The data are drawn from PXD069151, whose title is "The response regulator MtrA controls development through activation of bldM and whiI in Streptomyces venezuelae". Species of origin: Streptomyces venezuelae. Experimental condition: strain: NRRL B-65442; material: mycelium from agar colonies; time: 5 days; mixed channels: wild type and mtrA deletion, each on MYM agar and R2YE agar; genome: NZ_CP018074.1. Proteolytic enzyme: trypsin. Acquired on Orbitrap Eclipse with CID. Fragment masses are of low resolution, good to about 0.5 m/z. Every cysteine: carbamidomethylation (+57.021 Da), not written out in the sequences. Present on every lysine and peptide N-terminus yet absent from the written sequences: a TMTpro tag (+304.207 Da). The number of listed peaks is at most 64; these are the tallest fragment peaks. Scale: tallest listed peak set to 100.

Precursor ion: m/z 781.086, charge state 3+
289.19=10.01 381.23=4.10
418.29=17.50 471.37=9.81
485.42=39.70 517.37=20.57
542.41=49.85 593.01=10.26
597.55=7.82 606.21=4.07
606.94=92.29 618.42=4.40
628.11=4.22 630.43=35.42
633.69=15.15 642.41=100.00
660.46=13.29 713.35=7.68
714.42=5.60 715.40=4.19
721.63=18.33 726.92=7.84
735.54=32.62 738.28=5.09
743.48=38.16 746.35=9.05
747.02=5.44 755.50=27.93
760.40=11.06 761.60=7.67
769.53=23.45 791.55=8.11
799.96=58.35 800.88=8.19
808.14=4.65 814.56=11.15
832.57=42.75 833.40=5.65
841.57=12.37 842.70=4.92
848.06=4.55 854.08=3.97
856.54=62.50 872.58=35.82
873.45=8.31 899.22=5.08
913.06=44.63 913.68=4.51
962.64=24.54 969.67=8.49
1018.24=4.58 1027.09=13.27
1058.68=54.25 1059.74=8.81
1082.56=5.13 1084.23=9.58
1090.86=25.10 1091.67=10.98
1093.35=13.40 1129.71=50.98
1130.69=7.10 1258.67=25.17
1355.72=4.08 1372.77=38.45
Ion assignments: 289.19 y2 +NR | 418.29 y3 +E | 517.37 y4 +V | 630.43 y5 +L | 743.48 y6 +I | 872.58 y7 +E | 1058.68 y8 +W | 1129.71 y9 +A | 1258.67 y10 +E | 1372.77 y11 +N | 755.50 y12++ +H | 841.57 y14++ +TA | 660.46 b3 +LIE | 832.57 b5 +TA | 969.67 b6 +H | 485.42 b6++ | 542.41 b7++ +N | 606.94 b8++ +E | 735.54 b10++ +AW | 799.96 b11++ +E | 856.54 b12++ +I | 913.06 b13++ +L | 1027.09 b15++ +VE | 1084.23 b16++ +N | 1355.72 y11-NH3 | 814.56 b5-H2O | 633.69 b9-H2O++ | 1018.24 b15-H2O++ | 642.41 b9++ or y16+++ | 962.64 b14++ or y16++ | 833.40 b5 iso1 | 873.45 y7 iso1 | 1059.74 y8 iso1 | 1130.69 y9 iso1
Peptide matches:
#1 LIETAHNEAWEILVENR - 99%
Mods: only the fixed ones
Calculated mass: 2340.2398 Da
Share of listed intensity explained: 80%
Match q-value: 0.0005
Source protein: ATP-dependent zinc metalloprotease FtsH (ftsH, A0A5P2D8G9)
Measured neutral mass: 2340.236 Da